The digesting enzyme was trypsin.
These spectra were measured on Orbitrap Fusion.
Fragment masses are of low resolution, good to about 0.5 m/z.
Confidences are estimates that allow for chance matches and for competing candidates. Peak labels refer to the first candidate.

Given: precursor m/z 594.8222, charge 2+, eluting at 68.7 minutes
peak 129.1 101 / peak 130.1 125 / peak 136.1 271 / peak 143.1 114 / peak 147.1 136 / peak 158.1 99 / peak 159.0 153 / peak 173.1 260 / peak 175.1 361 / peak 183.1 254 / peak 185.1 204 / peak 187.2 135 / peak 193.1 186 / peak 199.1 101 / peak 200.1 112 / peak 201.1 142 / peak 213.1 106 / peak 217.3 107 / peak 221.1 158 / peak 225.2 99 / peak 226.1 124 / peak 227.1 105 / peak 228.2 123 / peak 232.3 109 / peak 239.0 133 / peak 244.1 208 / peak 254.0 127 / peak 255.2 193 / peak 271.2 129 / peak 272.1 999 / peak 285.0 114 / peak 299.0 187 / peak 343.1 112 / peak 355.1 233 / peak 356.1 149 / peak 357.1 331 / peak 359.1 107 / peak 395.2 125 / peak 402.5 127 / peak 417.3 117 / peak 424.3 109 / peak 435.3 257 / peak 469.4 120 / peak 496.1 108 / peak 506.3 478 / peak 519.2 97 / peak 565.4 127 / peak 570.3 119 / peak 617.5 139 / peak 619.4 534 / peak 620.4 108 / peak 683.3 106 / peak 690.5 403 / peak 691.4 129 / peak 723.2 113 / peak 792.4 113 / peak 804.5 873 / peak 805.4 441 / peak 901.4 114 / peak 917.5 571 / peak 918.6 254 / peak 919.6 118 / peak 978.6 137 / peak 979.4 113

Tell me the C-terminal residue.
The residue is arginine (R).

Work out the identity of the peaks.
mz,ion
136.1,immonium Y
158.1,y1-NH3
173.1,b2
175.1,y1
244.1,a3
255.2,y2-NH3 or b3-NH3
272.1,b3 or y2
417.3,y3-H2O
435.3,y3
506.3,y4
570.3,b6
619.4,y5
620.4,y5 iso1
683.3,b7
690.5,y6
691.4,y6 iso1
804.5,y7
805.4,y7 iso1
917.5,y8
918.6,y8 iso1

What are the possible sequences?
DGVINALAYPR [0.99]

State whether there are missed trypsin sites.
None were missed.

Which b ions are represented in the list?
b2, b6 and b7.

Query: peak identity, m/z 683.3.
The peak at m/z 683.3 belongs to b7, i.e. the first 7 residues (DGVINAL), charge 1+.